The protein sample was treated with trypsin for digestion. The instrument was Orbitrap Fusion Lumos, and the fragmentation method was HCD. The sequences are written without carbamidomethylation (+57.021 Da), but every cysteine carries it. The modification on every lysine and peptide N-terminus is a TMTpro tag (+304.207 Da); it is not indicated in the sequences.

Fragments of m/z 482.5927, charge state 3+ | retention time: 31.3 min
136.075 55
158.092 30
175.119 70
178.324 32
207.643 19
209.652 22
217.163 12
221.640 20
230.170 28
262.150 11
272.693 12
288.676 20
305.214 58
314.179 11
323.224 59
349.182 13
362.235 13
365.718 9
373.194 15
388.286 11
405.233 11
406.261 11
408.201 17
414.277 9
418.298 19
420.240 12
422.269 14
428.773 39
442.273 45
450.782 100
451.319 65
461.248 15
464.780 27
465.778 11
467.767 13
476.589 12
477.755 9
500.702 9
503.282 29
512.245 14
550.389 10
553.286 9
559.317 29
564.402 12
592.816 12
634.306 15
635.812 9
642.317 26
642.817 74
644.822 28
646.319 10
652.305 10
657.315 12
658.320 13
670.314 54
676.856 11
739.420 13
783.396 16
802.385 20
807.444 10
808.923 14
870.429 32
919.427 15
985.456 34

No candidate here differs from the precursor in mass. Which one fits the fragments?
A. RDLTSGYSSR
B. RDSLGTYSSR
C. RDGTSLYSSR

Answer: B

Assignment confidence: secure, 99%
Peak annotations: 136.075 (Imm-Y) | 158.092 (y1-NH3) | 175.119 (y1) | 262.150 (y2) | 288.676 (b2++) | 305.214 (cleaved tag) | 349.182 (y3) | 467.767 (b6++) | 476.589 (prec-H2O+++) | 512.245 (y4) | 559.317 (b2-NH3) | 592.816 (b8++) | 652.305 (y6-H2O) | 670.314 (y6) | 783.396 (y7) | 870.429 (y8) | 985.456 (y9)